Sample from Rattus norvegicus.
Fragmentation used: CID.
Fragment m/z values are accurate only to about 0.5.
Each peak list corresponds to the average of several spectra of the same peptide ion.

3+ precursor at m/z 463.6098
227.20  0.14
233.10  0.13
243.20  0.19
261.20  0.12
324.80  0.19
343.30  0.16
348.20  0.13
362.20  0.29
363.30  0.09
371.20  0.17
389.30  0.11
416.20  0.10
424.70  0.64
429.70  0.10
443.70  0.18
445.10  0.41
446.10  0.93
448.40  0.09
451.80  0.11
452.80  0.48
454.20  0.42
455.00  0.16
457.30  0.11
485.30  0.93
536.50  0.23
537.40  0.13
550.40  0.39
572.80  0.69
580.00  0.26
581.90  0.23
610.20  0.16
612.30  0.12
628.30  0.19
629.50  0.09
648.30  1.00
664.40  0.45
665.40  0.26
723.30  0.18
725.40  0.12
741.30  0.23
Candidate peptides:
1. LLVSAGSLYPAVAK (probable)
Elemental formula: C65H109N15O18; Protein's organism: Rattus norvegicus; Order not shown by the fragments: V3-G6, P10-K14
Peaks accounted for: 227.20 = b2+ | 324.80 = y6++ | 371.20 = b8++ or y4-NH3+ | 424.70 = y8++ | 452.80 = b9++ | 485.30 = y5+ | 581.90 = y12++ | 628.30 = b7+ | 648.30 = y6+ | 741.30 = b8+